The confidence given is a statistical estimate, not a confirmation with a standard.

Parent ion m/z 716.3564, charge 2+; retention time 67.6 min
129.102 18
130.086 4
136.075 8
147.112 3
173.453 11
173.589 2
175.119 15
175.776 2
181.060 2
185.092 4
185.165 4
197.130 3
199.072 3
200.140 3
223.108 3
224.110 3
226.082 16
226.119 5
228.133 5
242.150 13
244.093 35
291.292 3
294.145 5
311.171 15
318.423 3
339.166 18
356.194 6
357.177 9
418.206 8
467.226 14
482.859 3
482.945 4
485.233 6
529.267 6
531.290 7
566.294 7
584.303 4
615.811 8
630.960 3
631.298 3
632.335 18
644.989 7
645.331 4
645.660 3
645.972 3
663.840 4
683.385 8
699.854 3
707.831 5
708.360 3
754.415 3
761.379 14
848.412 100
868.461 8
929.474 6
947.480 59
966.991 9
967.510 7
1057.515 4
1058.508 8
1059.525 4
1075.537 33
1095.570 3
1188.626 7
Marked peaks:
- 848.412: y7
- 947.480: y8
- 244.093: b2
- 1075.537: y9
- 632.335: y5
- 339.166: b3-H2O
- 226.082: b2-H2O
- 175.119: y1
- 761.379: y6
- 467.226: b4-H2O
- 242.150: int(IQ)
- 357.177: b3
- 1058.508: y9-NH3
- 418.206: y3
- 1188.626: y10
- 531.290: y4
- 566.294: b5-H2O
- 485.233: b4
- 356.194: int(NIQ)
- 529.267: y9-H2O^2+
- 929.474: y8-H2O
- 228.133: int(NI)
- 584.303: b5
- 200.140: int(NI-CO)
Rank 1: ENIQVSETIQDR
Assignment confidence: 0.99
Formula: C58H98N18O24 | Theoretical neutral mass: 1430.7001 Da | Mass error: -1.3 ppm | Share of listed intensity explained: 67% | Cleavages seen: 9 of 11 | Protein: Cell division protein ZapA (zapA, A0ABV1D0P1) | Species: Enterocloster hominis | Measured neutral mass: 1430.698 Da | Stretches of unproven order: E1-N2, Q10-D11

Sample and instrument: Recorded for this sample: material: cell lysate; treatment: vehicle (DMSO); time: 4 h. Enzyme used for proteolysis: trypsin. Instrument | Orbitrap Fusion.